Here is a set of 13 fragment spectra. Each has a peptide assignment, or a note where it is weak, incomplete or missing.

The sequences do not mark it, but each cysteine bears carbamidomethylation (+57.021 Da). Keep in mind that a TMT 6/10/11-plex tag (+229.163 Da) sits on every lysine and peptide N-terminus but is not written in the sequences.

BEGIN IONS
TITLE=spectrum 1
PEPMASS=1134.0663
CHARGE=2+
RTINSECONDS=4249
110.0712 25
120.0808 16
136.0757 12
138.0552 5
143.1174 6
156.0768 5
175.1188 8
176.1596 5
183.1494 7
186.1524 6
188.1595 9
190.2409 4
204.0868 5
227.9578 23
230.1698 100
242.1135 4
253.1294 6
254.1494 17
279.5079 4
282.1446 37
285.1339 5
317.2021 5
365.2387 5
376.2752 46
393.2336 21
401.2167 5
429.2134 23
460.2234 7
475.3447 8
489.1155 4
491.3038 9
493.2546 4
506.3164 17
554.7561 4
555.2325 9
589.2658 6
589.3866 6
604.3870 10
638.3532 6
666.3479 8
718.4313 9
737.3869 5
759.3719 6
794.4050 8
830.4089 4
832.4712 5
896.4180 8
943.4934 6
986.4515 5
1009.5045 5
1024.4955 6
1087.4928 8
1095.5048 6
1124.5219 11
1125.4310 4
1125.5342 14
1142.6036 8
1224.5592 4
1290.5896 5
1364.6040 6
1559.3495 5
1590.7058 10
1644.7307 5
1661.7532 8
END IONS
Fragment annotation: {"F immonium": 120.0808, "Y immonium": 136.0757, "whole tag": 230.1698, "a1": 365.2387, "y1": 376.2752, "b1": 393.2336, "y2": 491.3038, "b2": 506.3164, "y3": 604.3870, "a3": 638.3532, "b3": 666.3479, "y4": 718.4313, "b4": 737.3869, "b5": 794.4050, "y5": 832.4712, "b7": 1009.5045, "b8": 1124.5219, "b8 iso1": 1125.5342, "y7": 1142.6036, "b12-H2O": 1644.7307}
Match: YLCAGNTDFYNNLDK isolated at M+1
Estimated probability: 0.99

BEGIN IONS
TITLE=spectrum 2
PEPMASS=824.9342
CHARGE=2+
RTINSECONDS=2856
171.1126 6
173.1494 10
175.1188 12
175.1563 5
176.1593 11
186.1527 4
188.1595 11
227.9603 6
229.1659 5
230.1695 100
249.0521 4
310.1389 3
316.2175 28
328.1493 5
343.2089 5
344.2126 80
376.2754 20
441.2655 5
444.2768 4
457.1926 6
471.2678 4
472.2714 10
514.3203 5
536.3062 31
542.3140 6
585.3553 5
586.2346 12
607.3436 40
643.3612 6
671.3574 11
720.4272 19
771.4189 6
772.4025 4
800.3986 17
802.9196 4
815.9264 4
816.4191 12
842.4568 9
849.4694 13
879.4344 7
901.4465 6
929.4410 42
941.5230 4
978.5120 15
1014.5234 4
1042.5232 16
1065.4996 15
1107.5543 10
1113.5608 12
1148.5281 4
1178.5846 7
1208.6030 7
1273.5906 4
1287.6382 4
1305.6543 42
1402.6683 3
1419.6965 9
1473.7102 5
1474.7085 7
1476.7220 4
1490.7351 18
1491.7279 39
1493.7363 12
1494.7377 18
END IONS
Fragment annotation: nothing assigned
Match: not identified

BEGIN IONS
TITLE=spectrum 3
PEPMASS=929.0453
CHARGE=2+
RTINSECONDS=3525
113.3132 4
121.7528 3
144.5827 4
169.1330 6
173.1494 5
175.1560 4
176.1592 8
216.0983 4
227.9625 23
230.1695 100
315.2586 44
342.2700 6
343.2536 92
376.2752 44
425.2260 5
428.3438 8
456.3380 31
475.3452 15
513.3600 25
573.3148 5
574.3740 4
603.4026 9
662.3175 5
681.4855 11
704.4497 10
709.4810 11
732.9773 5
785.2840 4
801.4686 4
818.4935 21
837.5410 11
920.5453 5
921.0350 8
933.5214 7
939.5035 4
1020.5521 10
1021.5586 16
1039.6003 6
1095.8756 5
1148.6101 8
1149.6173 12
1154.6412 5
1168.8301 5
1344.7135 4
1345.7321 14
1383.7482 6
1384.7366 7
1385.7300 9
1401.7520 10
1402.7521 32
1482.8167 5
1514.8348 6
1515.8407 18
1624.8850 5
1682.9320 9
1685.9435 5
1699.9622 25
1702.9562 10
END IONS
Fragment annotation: {"internal-QS": 216.0983, "whole tag": 230.1695, "a1": 315.2586, "b1": 343.2536, "y1": 376.2752, "a2": 428.3438, "b2": 456.3380, "y2": 475.3452, "b3": 513.3600, "y3": 603.4026, "a5": 681.4855, "y4": 704.4497, "b5": 709.4810, "y5-NH3": 801.4686, "y5": 818.4935, "b6": 837.5410, "y6": 933.5214, "y7": 1020.5521, "b8": 1039.6003, "y8": 1148.6101, "y8 iso1": 1149.6173, "y11-H2O": 1383.7482, "y11-NH3": 1384.7366, "y11-NH3 iso1": 1385.7300, "y11": 1401.7520, "y12": 1514.8348}
Match: LIGPVQSDNTQVK
Estimated probability: 0.99

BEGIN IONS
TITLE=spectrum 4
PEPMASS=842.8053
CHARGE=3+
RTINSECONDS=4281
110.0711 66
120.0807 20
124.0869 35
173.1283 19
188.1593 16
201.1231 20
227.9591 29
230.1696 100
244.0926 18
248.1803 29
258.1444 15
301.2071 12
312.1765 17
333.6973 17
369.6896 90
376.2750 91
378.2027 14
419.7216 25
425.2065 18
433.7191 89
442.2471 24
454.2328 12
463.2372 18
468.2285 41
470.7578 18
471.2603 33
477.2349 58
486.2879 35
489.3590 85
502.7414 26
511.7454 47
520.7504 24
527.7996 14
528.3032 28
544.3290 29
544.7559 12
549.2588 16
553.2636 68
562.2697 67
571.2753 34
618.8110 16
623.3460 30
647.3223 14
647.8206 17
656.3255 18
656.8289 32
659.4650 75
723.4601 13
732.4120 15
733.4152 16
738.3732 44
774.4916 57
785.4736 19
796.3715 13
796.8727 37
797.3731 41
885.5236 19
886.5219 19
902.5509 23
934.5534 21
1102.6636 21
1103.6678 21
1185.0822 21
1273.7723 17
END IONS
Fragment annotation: {"H immonium": 110.0711, "internal-LS-CO": 173.1283, "internal-LS": 201.1231, "whole tag": 230.1696, "internal-DQ": 244.0926, "internal-GLS": 258.1444, "b1": 301.2071, "b4++": 312.1765, "b5++": 369.6896, "y1": 376.2750, "b6-NH3++": 425.2065, "b6++": 433.7191, "b7-H2O++": 468.2285, "b7++": 477.2349, "b3": 486.2879, "y2": 489.3590, "b8-H2O++": 511.7454, "b8++": 520.7504, "b9-H2O++": 562.2697, "b9++": 571.2753, "b10-H2O++": 618.8110, "b4": 623.3460, "b11-H2O++": 647.3223, "b11-NH3++": 647.8206, "b11++": 656.3255, "y4": 659.4650, "b5": 738.3732, "y5": 774.4916, "y6-NH3": 885.5236, "y6-NH3 iso1": 886.5219, "y6": 902.5509, "y8": 1102.6636, "y8 iso1": 1103.6678}
Match: AANHDQSSTIGLSLQDGLLK
Estimated probability: 0.99

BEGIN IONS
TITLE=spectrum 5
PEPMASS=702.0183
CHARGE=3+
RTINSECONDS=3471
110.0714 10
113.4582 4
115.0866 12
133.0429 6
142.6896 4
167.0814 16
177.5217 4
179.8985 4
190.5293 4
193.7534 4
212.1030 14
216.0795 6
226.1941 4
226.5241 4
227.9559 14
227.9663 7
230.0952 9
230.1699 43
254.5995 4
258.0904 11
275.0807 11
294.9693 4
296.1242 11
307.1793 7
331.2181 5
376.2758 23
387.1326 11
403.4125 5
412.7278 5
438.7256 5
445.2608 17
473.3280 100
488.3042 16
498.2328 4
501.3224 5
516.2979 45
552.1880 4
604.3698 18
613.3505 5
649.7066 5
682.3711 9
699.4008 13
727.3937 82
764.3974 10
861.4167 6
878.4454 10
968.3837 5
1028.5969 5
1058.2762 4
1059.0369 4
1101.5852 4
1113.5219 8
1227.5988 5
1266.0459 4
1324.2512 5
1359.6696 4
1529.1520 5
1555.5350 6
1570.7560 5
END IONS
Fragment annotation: {"C(cam) immonium": 133.0429, "internal-PN": 212.1030, "internal-PC-CO": 230.0952, "whole tag": 230.1699, "internal-PC": 258.0904, "internal-NC": 275.0807, "b1": 331.2181, "y1": 376.2758, "internal-PCE": 387.1326, "b2": 445.2608, "y2": 473.3280, "a3": 488.3042, "b3": 516.2979, "y3": 604.3698, "b4": 613.3505, "a5": 699.4008, "b5": 727.3937, "y4": 764.3974, "y5-NH3": 861.4167, "y5": 878.4454, "b8": 1113.5219}
Match: TNAPNPCELNCMPK
Estimated probability: 0.99

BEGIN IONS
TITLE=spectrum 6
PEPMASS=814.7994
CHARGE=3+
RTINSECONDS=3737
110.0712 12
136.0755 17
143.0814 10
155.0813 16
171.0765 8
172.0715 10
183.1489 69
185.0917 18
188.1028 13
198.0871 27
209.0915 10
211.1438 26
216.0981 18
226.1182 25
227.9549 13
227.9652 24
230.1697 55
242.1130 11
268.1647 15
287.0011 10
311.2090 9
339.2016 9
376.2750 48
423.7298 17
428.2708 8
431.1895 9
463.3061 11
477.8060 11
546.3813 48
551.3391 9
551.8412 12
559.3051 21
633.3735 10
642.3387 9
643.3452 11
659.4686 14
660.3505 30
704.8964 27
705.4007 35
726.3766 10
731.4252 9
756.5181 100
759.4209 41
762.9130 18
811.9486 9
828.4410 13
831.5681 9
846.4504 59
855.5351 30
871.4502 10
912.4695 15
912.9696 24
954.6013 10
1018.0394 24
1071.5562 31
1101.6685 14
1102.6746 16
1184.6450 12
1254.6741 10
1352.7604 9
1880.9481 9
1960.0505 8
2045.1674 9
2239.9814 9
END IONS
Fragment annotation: {"internal-PGA": 226.1182, "whole tag": 230.1697, "internal-SPG": 242.1130, "internal-PIG": 268.1647, "internal-PGAI": 339.2016, "y1": 376.2750, "y3": 546.3813, "b3": 559.3051, "b4-H2O": 642.3387, "b4-H2O iso1": 643.3452, "y4": 659.4686, "b4": 660.3505, "a5": 731.4252, "y5": 756.5181, "b5": 759.4209, "b6-H2O": 828.4410, "b6": 846.4504, "b9": 1071.5562, "b10": 1184.6450}
Match: NSQTVSPGAITTGNGAPIGIK isolated at M+1
Estimated probability: 0.95

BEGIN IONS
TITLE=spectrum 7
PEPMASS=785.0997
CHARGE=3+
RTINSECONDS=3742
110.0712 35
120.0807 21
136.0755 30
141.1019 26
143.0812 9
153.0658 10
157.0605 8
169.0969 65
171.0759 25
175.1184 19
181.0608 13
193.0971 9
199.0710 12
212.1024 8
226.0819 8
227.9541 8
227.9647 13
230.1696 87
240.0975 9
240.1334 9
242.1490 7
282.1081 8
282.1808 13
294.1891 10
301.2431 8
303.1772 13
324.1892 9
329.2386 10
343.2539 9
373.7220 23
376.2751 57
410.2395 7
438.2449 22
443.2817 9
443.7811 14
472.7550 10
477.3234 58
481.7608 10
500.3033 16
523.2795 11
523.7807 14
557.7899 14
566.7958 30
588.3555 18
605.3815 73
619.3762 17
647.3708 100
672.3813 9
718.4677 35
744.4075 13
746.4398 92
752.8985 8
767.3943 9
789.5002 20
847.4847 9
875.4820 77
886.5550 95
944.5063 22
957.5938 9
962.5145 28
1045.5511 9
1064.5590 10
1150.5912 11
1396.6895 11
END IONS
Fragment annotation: {"F immonium": 120.0807, "internal-AP-CO": 141.1019, "internal-AA": 143.0812, "internal-AP": 169.0969, "whole tag": 230.1696, "internal-AAP": 240.1334, "internal-IQ": 242.1490, "internal-PAI": 282.1808, "y3-H2O++": 294.1891, "a1": 301.2431, "b1": 329.2386, "y1": 376.2751, "internal-PAIQ": 410.2395, "b2": 443.2817, "y6++": 443.7811, "y2": 477.3234, "b3": 500.3033, "y3-NH3": 588.3555, "y3": 605.3815, "a4": 619.3762, "b4": 647.3708, "y4": 718.4677, "b5": 746.4398, "y5": 789.5002, "a6": 847.4847, "b6": 875.4820, "y6": 886.5550, "b7-H2O": 944.5063, "y7": 957.5938, "b7": 962.5145, "b8-H2O": 1045.5511, "b9": 1150.5912}
Match: VNGFVESTSSSAAPAIQTK isolated at M+1
Estimated probability: 0.99

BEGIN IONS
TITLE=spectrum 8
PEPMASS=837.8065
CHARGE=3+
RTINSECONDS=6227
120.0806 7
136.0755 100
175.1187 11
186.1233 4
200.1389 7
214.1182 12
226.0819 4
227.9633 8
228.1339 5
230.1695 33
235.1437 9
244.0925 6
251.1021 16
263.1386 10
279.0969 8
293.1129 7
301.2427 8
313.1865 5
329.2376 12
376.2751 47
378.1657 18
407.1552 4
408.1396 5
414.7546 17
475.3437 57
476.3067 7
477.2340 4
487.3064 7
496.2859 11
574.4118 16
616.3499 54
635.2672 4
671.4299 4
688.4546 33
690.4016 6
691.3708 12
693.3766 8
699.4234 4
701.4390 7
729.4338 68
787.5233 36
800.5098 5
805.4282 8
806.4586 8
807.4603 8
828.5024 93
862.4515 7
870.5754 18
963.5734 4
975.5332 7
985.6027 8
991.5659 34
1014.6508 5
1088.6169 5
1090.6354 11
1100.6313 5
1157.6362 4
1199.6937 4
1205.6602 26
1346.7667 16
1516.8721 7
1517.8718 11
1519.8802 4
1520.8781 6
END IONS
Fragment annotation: {"Y immonium": 136.0755, "internal-VN-CO": 186.1233, "internal-NI-CO": 200.1389, "internal-VN": 214.1182, "internal-EN-H2O": 226.0819, "internal-NI": 228.1339, "whole tag": 230.1695, "internal-VY-CO": 235.1437, "internal-EN": 244.0925, "internal-DY-CO": 251.1021, "internal-VY": 263.1386, "internal-DY": 279.0969, "internal-YE": 293.1129, "internal-VNV": 313.1865, "y1": 376.2751, "internal-YVD": 378.1657, "internal-YEN": 407.1552, "internal-DYE": 408.1396, "y2": 475.3437, "internal-VYVD": 477.2340, "b3": 487.3064, "y3": 574.4118, "b4": 616.3499, "y4-NH3": 671.4299, "y4": 688.4546, "a5": 701.4390, "b5": 729.4338, "y5": 787.5233, "a6": 800.5098, "b6": 828.5024, "a7": 963.5734, "b7": 991.5659, "y7": 1014.6508, "b8": 1090.6354, "b9": 1205.6602}
Match: GSLEIVYVDYENIVNVVK
Estimated probability: 0.99

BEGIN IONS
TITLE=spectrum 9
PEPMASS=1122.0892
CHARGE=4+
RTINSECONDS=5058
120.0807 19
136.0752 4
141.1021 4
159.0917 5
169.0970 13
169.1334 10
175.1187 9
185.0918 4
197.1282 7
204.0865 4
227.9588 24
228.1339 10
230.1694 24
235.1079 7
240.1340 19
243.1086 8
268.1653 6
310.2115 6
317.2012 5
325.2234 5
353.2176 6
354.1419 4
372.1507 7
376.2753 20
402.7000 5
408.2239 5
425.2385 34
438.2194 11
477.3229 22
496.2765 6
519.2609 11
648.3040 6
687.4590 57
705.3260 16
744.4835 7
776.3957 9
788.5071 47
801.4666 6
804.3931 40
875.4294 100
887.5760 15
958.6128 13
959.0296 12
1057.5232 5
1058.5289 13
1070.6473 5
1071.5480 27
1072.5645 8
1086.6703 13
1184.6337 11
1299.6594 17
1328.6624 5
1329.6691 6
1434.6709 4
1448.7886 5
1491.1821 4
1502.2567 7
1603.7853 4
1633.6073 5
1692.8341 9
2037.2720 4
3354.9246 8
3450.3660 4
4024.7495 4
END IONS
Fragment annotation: {"F immonium": 120.0807, "internal-AP-CO": 141.1021, "internal-AP": 169.0970, "internal-PV-CO": 169.1334, "internal-PV": 197.1282, "internal-VQ": 228.1339, "whole tag": 230.1694, "internal-FS": 235.1079, "internal-APA": 240.1340, "internal-QN": 243.1086, "internal-VAP": 268.1653, "internal-PVL": 310.2115, "b1": 317.2012, "internal-PAAI": 353.2176, "internal-EQN-H2O": 354.1419, "internal-EQN": 372.1507, "y1": 376.2753, "internal-PVLD": 425.2385, "y2": 477.3229, "b3": 519.2609, "b4": 648.3040, "y4": 687.4590, "b5": 705.3260, "a6": 776.3957, "y5": 788.5071, "b6": 804.3931, "b7": 875.4294, "y6": 887.5760, "y7": 958.6128, "b9": 1071.5480, "y8": 1086.6703, "b10": 1184.6337, "b11": 1299.6594}
Match: SSDEGVAPVLDFSSAPAAISVQEQNEAQNQVQAVTPLTK isolated at M+1
Estimated probability: 0.80
Other possibilities: anything else (prob. 0.20)

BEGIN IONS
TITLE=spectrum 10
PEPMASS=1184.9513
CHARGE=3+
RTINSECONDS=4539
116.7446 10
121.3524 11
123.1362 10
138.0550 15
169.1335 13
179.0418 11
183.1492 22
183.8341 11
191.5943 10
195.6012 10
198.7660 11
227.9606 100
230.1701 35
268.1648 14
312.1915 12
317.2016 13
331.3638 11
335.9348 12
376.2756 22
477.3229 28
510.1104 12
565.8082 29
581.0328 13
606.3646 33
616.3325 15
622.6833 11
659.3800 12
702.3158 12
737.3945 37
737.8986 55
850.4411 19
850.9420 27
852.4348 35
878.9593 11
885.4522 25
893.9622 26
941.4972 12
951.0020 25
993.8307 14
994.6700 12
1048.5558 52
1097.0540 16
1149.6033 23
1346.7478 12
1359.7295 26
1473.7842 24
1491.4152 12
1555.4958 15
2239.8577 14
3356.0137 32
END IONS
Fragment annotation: {"whole tag": 230.1701, "internal-PIT": 312.1915, "b1": 317.2016, "y1": 376.2756, "y2": 477.3229, "b6++": 565.8082, "y3": 606.3646, "b7++": 616.3325, "b9++": 737.3945, "b9++ iso1": 737.8986, "b11++": 850.4411, "b11++ iso1": 850.9420, "y5": 852.4348, "b12-NH3++": 885.4522, "b12++": 893.9622, "b13-H2O++": 941.4972, "y7": 1048.5558, "y8": 1149.6033, "y10": 1359.7295, "b9": 1473.7842}
Match: SPEKDDTLEPESLYEPITPVMDETK isolated at M+2
Estimated probability: 0.99

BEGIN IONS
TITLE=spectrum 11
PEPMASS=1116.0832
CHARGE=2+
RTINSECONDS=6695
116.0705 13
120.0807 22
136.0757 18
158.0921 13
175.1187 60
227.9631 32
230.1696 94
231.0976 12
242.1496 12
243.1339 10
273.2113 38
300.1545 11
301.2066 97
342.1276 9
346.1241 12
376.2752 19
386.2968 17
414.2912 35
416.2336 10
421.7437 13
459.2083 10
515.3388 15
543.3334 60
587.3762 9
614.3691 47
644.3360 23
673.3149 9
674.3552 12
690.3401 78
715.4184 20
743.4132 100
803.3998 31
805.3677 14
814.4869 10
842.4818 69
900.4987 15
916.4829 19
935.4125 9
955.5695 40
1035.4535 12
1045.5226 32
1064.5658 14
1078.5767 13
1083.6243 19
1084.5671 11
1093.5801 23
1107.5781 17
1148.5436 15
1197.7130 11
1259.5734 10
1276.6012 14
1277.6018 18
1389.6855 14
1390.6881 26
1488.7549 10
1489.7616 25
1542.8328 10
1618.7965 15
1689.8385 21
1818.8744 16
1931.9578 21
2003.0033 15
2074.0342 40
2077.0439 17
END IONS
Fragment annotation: {"y1-NH3": 158.0921, "y1": 175.1187, "whole tag": 230.1696, "internal-TE": 231.0976, "internal-LQ": 242.1496, "internal-LE": 243.1339, "a1": 273.2113, "internal-AEV": 300.1545, "b1": 301.2066, "internal-TED": 346.1241, "a2": 386.2968, "b2": 414.2912, "internal-LTED": 459.2083, "a3": 515.3388, "b3": 543.3334, "b4": 614.3691, "y6-NH3": 673.3149, "y6": 690.3401, "a5": 715.4184, "b5": 743.4132, "y7": 805.3677, "a6": 814.4869, "b6": 842.4818, "b7": 955.5695, "y9": 1035.4535, "b8": 1083.6243, "precursor-NH3++": 1107.5781, "y10": 1148.5436, "y11-NH3": 1259.5734, "y11": 1276.6012, "y11 iso1": 1277.6018, "y12": 1389.6855, "y13": 1488.7549}
Match: ALEAEVLQLTEDLAS(fo)SER
Estimated probability: 0.45
Other possibilities: ALEAEVLQLTEDLASS(fo)ER (prob. 0.45); anything else (prob. 0.10)
Localization is not certain.

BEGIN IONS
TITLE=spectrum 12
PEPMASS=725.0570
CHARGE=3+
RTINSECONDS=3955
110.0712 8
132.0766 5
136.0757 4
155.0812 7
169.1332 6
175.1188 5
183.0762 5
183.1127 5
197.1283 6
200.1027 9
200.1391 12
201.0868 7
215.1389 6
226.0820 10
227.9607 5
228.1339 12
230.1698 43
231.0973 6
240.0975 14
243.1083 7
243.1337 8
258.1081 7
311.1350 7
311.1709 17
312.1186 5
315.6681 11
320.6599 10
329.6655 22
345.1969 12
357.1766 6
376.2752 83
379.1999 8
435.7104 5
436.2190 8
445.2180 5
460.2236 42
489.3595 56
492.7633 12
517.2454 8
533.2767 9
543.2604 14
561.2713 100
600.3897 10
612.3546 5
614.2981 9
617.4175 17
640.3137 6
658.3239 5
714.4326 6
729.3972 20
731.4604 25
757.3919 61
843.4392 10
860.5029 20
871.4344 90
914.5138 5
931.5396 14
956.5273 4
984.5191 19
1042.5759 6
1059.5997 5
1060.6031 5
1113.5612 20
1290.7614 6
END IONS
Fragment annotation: {"internal-PV-CO": 169.1332, "internal-AE-H2O": 183.0762, "internal-PV": 197.1283, "internal-QA": 200.1027, "internal-NL-CO": 200.1391, "internal-AE": 201.0868, "internal-LE-CO": 215.1389, "internal-NL": 228.1339, "whole tag": 230.1698, "internal-EQ-H2O": 240.0975, "internal-NQ": 243.1083, "internal-LE": 243.1337, "internal-EQ": 258.1081, "internal-PVN": 311.1709, "b1": 345.1969, "internal-NLE": 357.1766, "y1": 376.2752, "b2": 460.2236, "y2": 489.3595, "a3": 533.2767, "b3-H2O": 543.2604, "b3": 561.2713, "y3-NH3": 600.3897, "y3": 617.4175, "b4-H2O": 640.3137, "b4": 658.3239, "y4-NH3": 714.4326, "a5": 729.3972, "y4": 731.4604, "b5": 757.3919, "a6": 843.4392, "y5": 860.5029, "b6": 871.4344, "y6-NH3": 914.5138, "y6": 931.5396, "a7": 956.5273, "b7": 984.5191, "y7-NH3": 1042.5759, "y7": 1059.5997, "y7 iso1": 1060.6031, "b8": 1113.5612}
Match: DDTPVNLEQAENQLK isolated at M+1
Estimated probability: 0.99

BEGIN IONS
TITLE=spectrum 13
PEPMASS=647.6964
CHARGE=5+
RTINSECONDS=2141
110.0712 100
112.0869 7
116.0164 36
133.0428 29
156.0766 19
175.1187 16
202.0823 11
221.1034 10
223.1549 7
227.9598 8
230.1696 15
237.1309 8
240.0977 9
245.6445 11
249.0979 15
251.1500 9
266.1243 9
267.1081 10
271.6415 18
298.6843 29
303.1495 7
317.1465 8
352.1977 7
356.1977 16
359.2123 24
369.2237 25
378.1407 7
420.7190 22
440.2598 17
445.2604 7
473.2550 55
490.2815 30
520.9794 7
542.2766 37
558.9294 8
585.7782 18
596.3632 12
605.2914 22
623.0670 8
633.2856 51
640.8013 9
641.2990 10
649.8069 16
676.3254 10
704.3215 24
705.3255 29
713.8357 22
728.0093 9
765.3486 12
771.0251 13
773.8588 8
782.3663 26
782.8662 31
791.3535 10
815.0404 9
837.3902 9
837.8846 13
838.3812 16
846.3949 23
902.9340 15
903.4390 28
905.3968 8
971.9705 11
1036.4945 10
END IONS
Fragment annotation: {"H immonium": 110.0712, "R-NH3 immonium": 112.0869, "C(cam) immonium": 133.0428, "y1": 175.1187, "internal-SN": 202.0823, "internal-HL-CO": 223.1549, "whole tag": 230.1696, "internal-EH-H2O": 249.0979, "internal-HL": 251.1500, "internal-QH": 266.1243, "internal-EH": 267.1081, "y5++": 298.6843, "y3-NH3": 352.1977, "y6++": 356.1977, "b1": 359.2123, "y3": 369.2237, "y7++": 420.7190, "y4": 440.2598, "a2": 445.2604, "b2": 473.2550, "y10++": 585.7782, "y5": 596.3632, "a3": 605.2914, "b3": 633.2856, "y11-H2O++": 640.8013, "y11-NH3++": 641.2990, "y11++": 649.8069, "a4": 676.3254, "b4": 704.3215, "y12-NH3++": 705.3255, "y12++": 713.8357, "y13-NH3++": 773.8588, "y13++": 782.3663, "y13++ iso1": 782.8662, "b5": 791.3535, "y20+++": 815.0404, "y14-H2O++": 837.3902, "y14-NH3++": 837.8846, "y14-NH3++ iso1": 838.3812, "y14++": 846.3949, "y15++": 902.9340, "y15++ iso1": 903.4390, "b6": 905.3968}
Match: ENCASNEQ(deam)EHLQHQQSQDEDRAPPR isolated at M+1
Estimated probability: 0.40
Other possibilities: ENCASNEQEHLQHQQSQDEDRAPPR isolated at M+2 (prob. 0.30); ENCASN(deam)EQEHLQHQQSQDEDRAPPR isolated at M+1 (prob. 0.15); anything else (prob. 0.15)
Deamidation and a 13C precursor both add about 1 Da.

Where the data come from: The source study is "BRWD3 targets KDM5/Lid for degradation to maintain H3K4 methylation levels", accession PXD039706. The sample derives from Drosophila melanogaster. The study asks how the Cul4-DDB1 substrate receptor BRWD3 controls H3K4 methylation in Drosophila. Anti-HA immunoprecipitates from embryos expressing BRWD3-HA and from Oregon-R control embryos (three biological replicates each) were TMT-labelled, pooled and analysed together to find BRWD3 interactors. Proteins were subjected to digestion with trypsin. Acquired on Orbitrap Fusion with HCD.